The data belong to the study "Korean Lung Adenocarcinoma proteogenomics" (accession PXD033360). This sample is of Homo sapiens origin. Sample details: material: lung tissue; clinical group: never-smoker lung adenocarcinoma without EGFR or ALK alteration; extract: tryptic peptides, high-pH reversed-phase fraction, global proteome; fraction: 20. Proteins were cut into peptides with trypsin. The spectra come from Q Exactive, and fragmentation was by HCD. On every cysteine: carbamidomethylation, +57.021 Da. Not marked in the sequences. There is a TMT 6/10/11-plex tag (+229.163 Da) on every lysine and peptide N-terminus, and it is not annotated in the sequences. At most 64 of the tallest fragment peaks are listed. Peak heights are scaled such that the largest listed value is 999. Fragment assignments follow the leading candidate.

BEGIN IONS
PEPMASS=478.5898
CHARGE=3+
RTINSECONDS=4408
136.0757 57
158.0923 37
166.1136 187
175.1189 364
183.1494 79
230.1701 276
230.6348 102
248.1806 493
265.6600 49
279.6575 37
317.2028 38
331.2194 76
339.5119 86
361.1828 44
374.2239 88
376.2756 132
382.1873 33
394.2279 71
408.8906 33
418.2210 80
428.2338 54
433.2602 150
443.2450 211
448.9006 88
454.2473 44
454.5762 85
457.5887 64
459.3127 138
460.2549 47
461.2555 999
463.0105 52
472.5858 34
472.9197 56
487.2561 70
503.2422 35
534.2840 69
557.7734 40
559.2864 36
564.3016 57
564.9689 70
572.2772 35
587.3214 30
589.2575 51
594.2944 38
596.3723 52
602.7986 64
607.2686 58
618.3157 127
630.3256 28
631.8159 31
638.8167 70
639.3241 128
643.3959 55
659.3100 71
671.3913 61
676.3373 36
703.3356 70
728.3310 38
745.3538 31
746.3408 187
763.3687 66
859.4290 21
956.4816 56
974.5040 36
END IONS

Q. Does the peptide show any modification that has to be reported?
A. None.

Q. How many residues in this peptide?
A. It contains 11 residues.

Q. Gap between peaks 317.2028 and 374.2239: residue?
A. Gap 57.0211: glycine (G), residue mass 57.0215.

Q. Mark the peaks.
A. 175.1189 = y1, 331.2194 = y2, 166.1136 = y2²⁺, 230.6348 = y3²⁺, 676.3373 = y5, 763.3687 = y6, 382.1873 = y6²⁺, 487.2561 = y8²⁺, 559.2864 = y10²⁺, 317.2028 = b1, 374.2239 = b2, 461.2555 = b3, 671.3913 = b5, 974.5040 = b8, 630.3256 = b10²⁺, 158.0923 = y1-NH3, 572.2772 = y4-NH3, 659.3100 = y5-NH3, 745.3538 = y6-H2O, 746.3408 = y6-NH3, 859.4290 = y7-NH3, 443.2450 = b3-H2O, 956.4816 = b8-H2O, 433.2602 = a3, 643.3959 = a5, 472.5858 = p-H2O³⁺, 230.1701 = whole tag, 472.9197 = p-H2O³⁺ M+1

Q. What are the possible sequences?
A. SGSPISSEERR [firm, 99%]